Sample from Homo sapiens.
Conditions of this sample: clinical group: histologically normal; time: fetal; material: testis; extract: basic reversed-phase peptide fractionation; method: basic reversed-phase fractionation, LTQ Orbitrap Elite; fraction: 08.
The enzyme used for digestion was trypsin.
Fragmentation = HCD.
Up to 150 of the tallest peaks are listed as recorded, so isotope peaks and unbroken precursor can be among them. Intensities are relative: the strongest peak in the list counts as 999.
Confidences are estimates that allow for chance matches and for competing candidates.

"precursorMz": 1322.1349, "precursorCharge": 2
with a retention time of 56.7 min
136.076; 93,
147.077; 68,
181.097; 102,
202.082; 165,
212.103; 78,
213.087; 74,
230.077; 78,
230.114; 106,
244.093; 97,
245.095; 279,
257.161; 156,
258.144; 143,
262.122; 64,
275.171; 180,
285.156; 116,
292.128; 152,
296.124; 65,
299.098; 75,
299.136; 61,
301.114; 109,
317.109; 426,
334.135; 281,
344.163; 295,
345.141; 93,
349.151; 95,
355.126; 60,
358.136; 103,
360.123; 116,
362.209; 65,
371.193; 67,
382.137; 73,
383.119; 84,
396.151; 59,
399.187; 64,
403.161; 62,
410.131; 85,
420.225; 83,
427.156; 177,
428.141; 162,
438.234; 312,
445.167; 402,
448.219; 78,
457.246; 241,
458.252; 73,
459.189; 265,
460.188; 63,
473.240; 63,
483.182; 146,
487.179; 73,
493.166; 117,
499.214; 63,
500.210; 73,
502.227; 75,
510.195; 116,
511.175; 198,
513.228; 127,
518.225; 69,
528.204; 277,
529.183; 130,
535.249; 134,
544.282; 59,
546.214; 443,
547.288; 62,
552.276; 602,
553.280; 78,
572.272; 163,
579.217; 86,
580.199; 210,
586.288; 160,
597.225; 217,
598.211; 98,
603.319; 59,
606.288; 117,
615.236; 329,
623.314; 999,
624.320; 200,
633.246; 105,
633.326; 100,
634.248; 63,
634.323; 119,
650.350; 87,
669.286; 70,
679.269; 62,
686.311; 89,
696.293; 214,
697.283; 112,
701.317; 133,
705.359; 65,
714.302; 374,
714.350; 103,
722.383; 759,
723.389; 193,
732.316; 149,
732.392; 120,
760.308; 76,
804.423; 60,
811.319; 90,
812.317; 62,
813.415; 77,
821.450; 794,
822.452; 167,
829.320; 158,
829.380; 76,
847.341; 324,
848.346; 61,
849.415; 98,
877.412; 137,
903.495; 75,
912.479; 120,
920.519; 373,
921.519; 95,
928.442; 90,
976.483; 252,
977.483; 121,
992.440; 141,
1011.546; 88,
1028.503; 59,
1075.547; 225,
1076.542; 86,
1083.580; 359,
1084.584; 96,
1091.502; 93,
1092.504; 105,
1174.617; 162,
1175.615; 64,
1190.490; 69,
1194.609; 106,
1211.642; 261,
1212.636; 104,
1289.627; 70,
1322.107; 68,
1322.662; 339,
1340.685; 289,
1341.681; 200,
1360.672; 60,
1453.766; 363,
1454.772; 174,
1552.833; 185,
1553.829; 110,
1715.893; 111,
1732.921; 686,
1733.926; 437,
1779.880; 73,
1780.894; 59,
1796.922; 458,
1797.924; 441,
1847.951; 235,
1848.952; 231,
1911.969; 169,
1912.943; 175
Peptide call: SGGDQTSVDPM[Oxidation]VLEQYVVVANYQK (secure, 99%)
Error: +0.7 ppm
Protein's organism: Homo sapiens
Precursor neutral mass: 2642.255 Da
Order taken from the database: S1-G3, P10-M11, Q23-K24
Labelled peaks: 623.31: y5 | 821.45: y7 | 722.38: y6 | 1732.92: y15-CH4SO | 552.28: y4 | 1796.92: y15 | 546.21: b6 | 1797.92: y15 iso1 | 1733.93: y15-CH4SO iso1 | 317.11: b4 | 445.17: b5 | 714.30: b8-H2O | 920.52: y8 | 1453.77: y12 | 1083.58: y9 | 615.24: b7-H2O | 847.34: b9 | 438.23: y3 | 344.16: internal PM[Oxidation]V | 1340.69: y11 | 245.10: internal PM[Oxidation] | 528.20: b6-H2O | 459.19: internal VDPM[Oxidation] | 1211.64: y10 | 457.25: internal PM[Oxidation]VL | 1847.95: y16-CH4SO | 1848.95: y16-CH4SO iso1 | 624.32: y5 iso1 | 1341.68: y11 iso1 | 723.39: y6 iso1 | 1552.83: y13 | 275.17: y2 | 427.16: b5-H2O | 1454.77: y12 iso1 | 822.45: y7 iso1 | 202.08: b3 | 428.14: b5-NH3 | 586.29: internal PM[Oxidation]VLE | 257.16: y2-H2O | 292.13: internal QY | 732.32: b8 | 258.14: y2-NH3 | 535.25: y4-NH3 | 529.18: b6-NH3 | 606.29: y5-NH3 | 360.12: internal DPM[Oxidation] | 285.16: internal VAN | 1553.83: y13 iso1 | 301.11: internal GDQ | 1194.61: y10-NH3 | 230.11: internal QT | 633.25: b7 | 1212.64: y10 iso1 | 358.14: internal GGDQ | 714.35: internal PM[Oxidation]VLEQ | 244.09: internal DQ | 1084.58: y9 iso1 | 921.52: y8 iso1 | 349.15: internal ANY | 136.08: imm Y | 345.14: internal DQT | 420.23: y3-H2O | 553.28: y4 iso1 | 448.22: internal VANY | 230.08: internal GGD | 212.10: internal QT-H2O | 903.50: y8-NH3 | 299.10: b4-H2O | 213.09: internal DP | 458.25: internal PM[Oxidation]VL iso1 | 1190.49: b12 | 371.19: internal LEQ | 705.36: y6-NH3 | 362.21: internal YVV | 399.19: internal SVDP | 460.19: internal VDPM[Oxidation] iso1 | 634.25: b7 iso1 | 848.35: b9 iso1 | 804.42: y7-NH3